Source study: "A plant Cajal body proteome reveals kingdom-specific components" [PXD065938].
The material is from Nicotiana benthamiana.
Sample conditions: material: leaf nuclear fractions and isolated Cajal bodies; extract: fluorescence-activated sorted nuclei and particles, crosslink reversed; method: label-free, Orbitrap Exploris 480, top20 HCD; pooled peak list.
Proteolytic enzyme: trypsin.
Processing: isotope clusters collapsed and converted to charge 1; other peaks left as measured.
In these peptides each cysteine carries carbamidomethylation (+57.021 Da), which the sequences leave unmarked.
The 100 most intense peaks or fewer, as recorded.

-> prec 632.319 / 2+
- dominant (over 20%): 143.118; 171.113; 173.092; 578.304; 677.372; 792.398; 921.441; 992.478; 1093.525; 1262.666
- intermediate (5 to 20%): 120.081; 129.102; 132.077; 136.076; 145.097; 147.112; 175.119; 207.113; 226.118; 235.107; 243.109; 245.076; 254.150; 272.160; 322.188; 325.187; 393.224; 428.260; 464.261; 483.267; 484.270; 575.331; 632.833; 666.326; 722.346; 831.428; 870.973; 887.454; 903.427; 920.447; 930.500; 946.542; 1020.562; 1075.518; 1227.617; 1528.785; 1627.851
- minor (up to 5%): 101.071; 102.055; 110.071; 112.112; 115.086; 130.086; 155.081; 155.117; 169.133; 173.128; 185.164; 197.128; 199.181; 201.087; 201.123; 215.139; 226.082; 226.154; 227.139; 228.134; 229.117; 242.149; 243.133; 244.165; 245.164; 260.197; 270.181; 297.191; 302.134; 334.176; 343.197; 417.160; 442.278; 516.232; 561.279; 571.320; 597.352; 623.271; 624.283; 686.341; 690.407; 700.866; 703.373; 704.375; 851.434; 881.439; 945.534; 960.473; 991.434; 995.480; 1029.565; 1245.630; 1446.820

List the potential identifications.
GITAEDVNAAFR
Confidence in the match: near certain
Lower-ranked matches: -

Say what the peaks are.
y8 at 921.441 | y7 at 792.398 | y9 at 992.478 | a2 at 143.118 | y10 at 1093.525 | y5 at 578.304 | b2 at 171.113 | y6 at 677.372 | int. TA at 173.092 | int. TA-28 at 145.097 | b3-18 at 254.150 | y1 at 175.119 | b3 at 272.160 | b4-18 at 325.187 | y4 at 464.261 | int. ED at 245.076 | F immonium at 120.081 | y8-18 at 903.427 | y3 at 393.224 | y2 at 322.188 | y10-18 at 1075.518 | int. TAE at 302.134 | a3 at 244.165 | int. TAED at 417.160 | int. IT-18 at 197.128 | E immonium at 102.055 | int. TA-18 at 155.081 | int. AE at 201.087 | int. IT at 215.139 | b4 at 343.197 | y5-17 at 561.279 | b7 at 686.341

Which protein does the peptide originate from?
Glyceraldehyde-3-phosphate dehydrogenase B, chloroplastic (GAPB, P09044, Nicotiana tabacum), residues 308 to 319 (shared; other genes: 3).

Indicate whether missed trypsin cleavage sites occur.
The peptide contains none.

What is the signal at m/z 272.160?
Peak at m/z 272.160, assigned b3: the first 3 residues (GIT), charge 1+.